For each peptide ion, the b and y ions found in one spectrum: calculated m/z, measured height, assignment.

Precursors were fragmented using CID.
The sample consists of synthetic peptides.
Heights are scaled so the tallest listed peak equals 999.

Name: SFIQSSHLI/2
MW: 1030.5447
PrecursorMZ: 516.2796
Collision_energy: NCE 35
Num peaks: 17
235.1077 509 b2
235.1421 509 y4(2+)
245.1860 96 y2
342.6874 67 y6(2+)
348.1918 386 b3
382.2449 141 y3
399.2294 556 y7(2+)
450.7323 999 b8(2+)
469.2769 201 y4
476.2504 288 b4
556.3090 551 y5
563.2824 95 b5
650.3144 94 b6
684.3675 607 y6
787.3734 198 b7
797.4516 674 y7
900.4574 445 b8

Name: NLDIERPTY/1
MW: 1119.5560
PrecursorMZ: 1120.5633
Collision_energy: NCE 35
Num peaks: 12
343.1612 18 b3
380.1816 29 y3
456.2453 16 b4
536.2827 165 y4
585.2878 23 b5
665.3253 25 y5
741.3890 264 b6
778.4094 999 y6
838.4418 3 b7
893.4363 99 y7
939.4894 44 b8
1006.5204 20 y8

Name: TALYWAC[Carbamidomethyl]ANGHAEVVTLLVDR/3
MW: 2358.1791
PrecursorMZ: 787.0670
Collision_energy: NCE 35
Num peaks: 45
286.1761 79 b3
290.1459 18 y2
308.1949 16 y5(2+)
389.2143 124 y3
408.2529 16 y7(2+)
449.2395 92 b4
457.7871 14 y8(2+)
502.2984 237 y4
522.3084 37 y9(2+)
557.8270 17 y10(2+)
615.3824 139 y5
623.2771 49 b11(2+)
626.3564 113 y11(2+)
635.3188 91 b5
658.7957 67 b12(2+)
706.3559 126 b6
711.8886 218 y13(2+)
716.4301 236 y6
723.3170 219 b13(2+)
772.8512 317 b14(2+)
815.4985 144 y7
822.3854 44 b15(2+)
827.4225 318 y15(2+)
862.9410 583 y16(2+)
866.3865 25 b7
872.9092 134 b16(2+)
914.5670 90 y8
929.4512 81 b17(2+)
937.4236 47 b8
955.9807 999 y17(2+)
985.9933 83 b18(2+)
1035.5275 50 b19(2+)
1037.5123 799 y18(2+)
1043.6095 97 y9
1051.4666 46 b9
1093.0410 13 b20(2+)
1094.0544 201 y19(2+)
1108.4880 28 b10
1114.6466 46 y10
1129.5730 17 y20(2+)
1245.5470 21 b11
1251.7056 6 y11
1316.5841 18 b12
1445.6267 10 b13
1643.7634 2 b15

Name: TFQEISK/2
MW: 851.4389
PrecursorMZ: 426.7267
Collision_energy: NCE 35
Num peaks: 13
147.1128 13 y1
234.1448 54 y2
249.1234 310 b2
302.6687 10 y5(2+)
347.2289 22 y3
376.2029 45 y6(2+)
377.1819 20 b3
476.2715 103 y4
506.2245 18 b4
604.3301 999 y5
619.3086 28 b5
706.3406 20 b6
751.3985 36 y6

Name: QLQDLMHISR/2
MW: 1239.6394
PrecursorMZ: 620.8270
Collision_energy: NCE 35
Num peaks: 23
175.1190 59 y1
242.1499 119 b2
262.1510 483 y2
322.1709 52 y5(2+)
370.2085 101 b3
375.2350 999 y3
378.7129 121 y6(2+)
436.2263 107 y7(2+)
485.2354 147 b4
490.2551 202 b8(2+)
500.2556 389 y8(2+)
512.2939 843 y4
556.7977 582 y9(2+)
598.3195 849 b5
643.3344 737 y5
729.3600 210 b6
756.4185 584 y6
866.4189 203 b7
871.4454 490 y7
979.5030 326 b8
999.5040 806 y8
1066.5350 139 b9
1112.5881 101 y9

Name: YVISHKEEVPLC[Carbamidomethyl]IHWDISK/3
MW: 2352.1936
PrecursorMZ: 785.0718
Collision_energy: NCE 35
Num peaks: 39
234.1448 89 y2
263.1390 94 b2
347.2289 235 y3
376.2231 120 b3
393.2007 104 y6(2+)
429.2294 32 b7(2+)
462.2558 147 y4
463.2551 109 b4
529.7581 213 y8(2+)
543.2849 223 b9(2+)
586.3000 87 y9(2+)
591.8113 159 b10(2+)
600.3140 160 b5
634.8264 999 y10(2+)
648.3351 526 y5
648.3533 526 b11(2+)
684.3607 508 y11(2+)
728.3687 652 b12(2+)
728.4090 652 b6
853.4402 257 b14(2+)
857.4516 165 b7
877.4507 337 y14(2+)
898.4781 273 y7
945.9802 432 y15(2+)
946.4798 432 b15(2+)
986.4942 217 b8
989.4962 524 y16(2+)
1003.9933 308 b16(2+)
1058.5088 243 y8
1085.5626 676 b9
1095.5724 292 y18(2+)
1104.0514 130 b18(2+)
1171.5929 181 y9
1182.6154 115 b10
1268.6456 422 y10
1295.6995 97 b11
1367.7140 10 y11
1496.7566 13 y12
1568.8141 42 b13

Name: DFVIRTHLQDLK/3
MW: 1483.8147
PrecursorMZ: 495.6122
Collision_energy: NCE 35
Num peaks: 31
147.1128 11 y1
188.1155 3 y3(2+)
252.1448 1 y4(2+)
260.1969 238 y2
263.1026 75 b2
308.6869 6 y5(2+)
316.1818 10 b5(2+)
362.1711 31 b3
375.2238 14 y3
377.2163 10 y6(2+)
427.7402 16 y7(2+)
435.2350 49 b7(2+)
475.2551 34 b4
503.2824 23 y4
505.7907 13 y8(2+)
555.8063 47 b9(2+)
562.3328 249 y9(2+)
611.8669 502 y10(2+)
613.3198 999 b10(2+)
616.3665 41 y5
631.3562 17 b5
669.8619 54 b11(2+)
685.4012 31 y11(2+)
732.4039 6 b6
753.4254 5 y6
854.4730 3 y7
869.4628 10 b7
982.5469 6 b8
1010.5742 1 y8
1110.6055 1 b9
1225.6324 1 b10

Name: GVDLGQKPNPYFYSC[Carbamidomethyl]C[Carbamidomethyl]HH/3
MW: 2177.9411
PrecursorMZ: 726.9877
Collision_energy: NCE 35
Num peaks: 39
227.0868 5 y3(2+)
272.1241 145 b3
293.1357 10 y2
307.1021 12 y4(2+)
350.6181 38 y5(2+)
385.2082 58 b4
398.2216 12 b8(2+)
432.1498 107 y6(2+)
442.2296 35 b5
453.1663 64 y3
455.2431 32 b9(2+)
503.7694 65 b10(2+)
505.6840 188 y7(2+)
570.2882 79 b6
585.3011 169 b11(2+)
613.1970 179 y4
635.7421 366 y9(2+)
658.8353 105 b12(2+)
698.3832 114 b7
700.2290 551 y5
741.2899 162 y11(2+)
783.8830 29 b14(2+)
795.4359 21 b8
805.3374 284 y12(2+)
863.2923 714 y6
909.4789 218 b9
943.9136 20 b16(2+)
1006.5316 19 b10
1010.3607 767 y7
1011.9329 813 y16(2+)
1012.4431 999 b17(2+)
1061.4672 2 y17(2+)
1169.5950 87 b11
1173.4241 31 y8
1270.4768 38 y9
1316.6633 68 b12
1479.7267 13 b13
1481.5725 28 y11
1566.7587 4 b14

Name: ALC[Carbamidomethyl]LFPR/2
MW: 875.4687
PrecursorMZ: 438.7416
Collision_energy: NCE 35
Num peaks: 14
175.1190 12 y1
185.1284 106 b2
266.6657 1 y4(2+)
272.1717 161 y2
345.1591 280 b3
346.6811 999 y5(2+)
403.2231 65 y6(2+)
419.2401 341 y3
458.2432 101 b4
532.3242 389 y4
605.3116 98 b5
692.3549 479 y5
702.3643 13 b6
805.4389 1 y6

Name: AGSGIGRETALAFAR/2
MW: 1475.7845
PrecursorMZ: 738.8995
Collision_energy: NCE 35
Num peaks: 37
216.0979 2 b3
246.1561 53 y2
273.1194 54 b4
300.1666 14 b7(2+)
375.2189 40 y7(2+)
386.2034 62 b5
393.2245 187 y3
415.2118 37 b9(2+)
439.7402 13 y8(2+)
443.2249 13 b6
450.7303 56 b10(2+)
464.2616 330 y4
507.2724 81 b11(2+)
517.7907 67 y9(2+)
542.7909 45 b12(2+)
546.3015 109 y10(2+)
577.3456 305 y5
599.3260 270 b7
602.8435 136 y11(2+)
616.3251 38 b13(2+)
631.3542 197 y12(2+)
648.3828 379 y6
674.8702 172 y13(2+)
703.3810 113 y14(2+)
728.3686 164 b8
749.4304 664 y7
829.4163 123 b9
878.4730 861 y8
900.4534 295 b10
1013.5374 591 b11
1034.5741 12 y9
1084.5746 999 b12
1091.5956 23 y10
1204.6797 66 y11
1231.6429 440 b13
1261.7012 2 y12
1302.6801 713 b14

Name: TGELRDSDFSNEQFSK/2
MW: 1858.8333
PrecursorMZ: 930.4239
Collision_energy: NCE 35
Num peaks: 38
288.1190 9 b3
381.2133 89 y3
401.2031 9 b4
437.6987 3 b8(2+)
509.2718 73 y4
511.2329 6 b9(2+)
551.2460 2 y9(2+)
557.3042 59 b5
611.7704 21 b11(2+)
638.3144 57 y5
652.2755 7 y11(2+)
672.3311 227 b6
676.2917 68 b12(2+)
730.3260 29 y12(2+)
740.3210 44 b13(2+)
752.3574 73 y6
759.3632 53 b7
786.8681 443 y13(2+)
813.8552 60 b14(2+)
839.3893 170 y7
851.3893 42 y14(2+)
857.3712 90 b15(2+)
874.3901 999 b8
879.9001 26 y15(2+)
986.4578 763 y8
1021.4585 234 b9
1101.4847 37 y9
1108.4906 138 b10
1188.5167 226 y10
1222.5334 162 b11
1303.5437 86 y11
1351.5760 380 b12
1459.6448 9 y12
1479.6346 277 b13
1572.7289 7 y13
1626.7030 266 b14
1701.7715 3 y14
1713.7351 78 b15

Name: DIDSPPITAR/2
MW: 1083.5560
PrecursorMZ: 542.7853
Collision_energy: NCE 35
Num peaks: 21
175.1190 18 y1
229.1183 341 b2
246.1561 31 y2
279.1739 4 y5(2+)
327.7003 160 y6(2+)
344.1452 187 b3
347.2037 153 y3
371.2163 22 y7(2+)
428.7298 51 y8(2+)
431.1772 565 b4
460.2878 9 y4
485.2718 12 y9(2+)
528.2300 28 b5
557.3406 111 y5
625.2828 3 b6
654.3933 999 y6
738.3668 95 b7
741.4254 337 y7
839.4146 85 b8
856.4523 972 y8
910.4517 20 b9